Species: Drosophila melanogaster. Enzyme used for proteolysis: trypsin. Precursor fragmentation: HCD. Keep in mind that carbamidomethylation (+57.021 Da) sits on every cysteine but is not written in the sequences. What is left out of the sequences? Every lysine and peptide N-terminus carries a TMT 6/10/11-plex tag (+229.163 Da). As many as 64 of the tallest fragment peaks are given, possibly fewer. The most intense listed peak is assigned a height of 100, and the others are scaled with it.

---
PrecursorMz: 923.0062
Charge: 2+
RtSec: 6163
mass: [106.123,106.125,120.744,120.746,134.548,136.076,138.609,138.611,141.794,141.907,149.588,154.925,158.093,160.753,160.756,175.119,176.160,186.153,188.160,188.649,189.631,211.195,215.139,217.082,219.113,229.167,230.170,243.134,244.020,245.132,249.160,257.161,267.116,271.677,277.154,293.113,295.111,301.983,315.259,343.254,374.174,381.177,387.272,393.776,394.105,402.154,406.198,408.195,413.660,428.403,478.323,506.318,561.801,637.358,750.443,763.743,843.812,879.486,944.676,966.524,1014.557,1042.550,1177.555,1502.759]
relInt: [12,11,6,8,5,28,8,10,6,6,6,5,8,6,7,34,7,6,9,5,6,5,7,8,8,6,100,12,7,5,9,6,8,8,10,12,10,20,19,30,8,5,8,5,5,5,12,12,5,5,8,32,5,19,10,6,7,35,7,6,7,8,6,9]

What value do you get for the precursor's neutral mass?
1843.998 Da. Working: subtract the proton mass 1.00728 from the m/z, then multiply by 2.

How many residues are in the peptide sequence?
13 amino acid residues.

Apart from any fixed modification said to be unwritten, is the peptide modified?
Modifications to report: none.

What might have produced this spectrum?
1) LYMIEYLSSELVR: 99%

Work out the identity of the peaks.
136.076 [imm. Y] | 158.093 [y1-NH3] | 175.119 [y1] | 230.170 [cleaved tag] | 257.161 [y2-NH3] | 315.259 [a1] | 343.254 [b1] | 374.174 [internal MIE] | 387.272 [y3] | 406.198 [internal IEY] | 408.195 [internal YMI] | 478.323 [a2] | 506.318 [b2] | 637.358 [b3] | 750.443 [b4] | 879.486 [b5] | 966.524 [y8] | 1014.557 [a6] | 1042.550 [b6] | 1502.759 [y12]

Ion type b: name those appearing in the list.
b1, b2, b3, b4, b5 and b6.

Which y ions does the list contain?
y1, y3, y8 and y12.

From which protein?
Cullin-2 (Cul2, Q9V9R2), residues 157 to 169.

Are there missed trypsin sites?
Missed cleavages: none.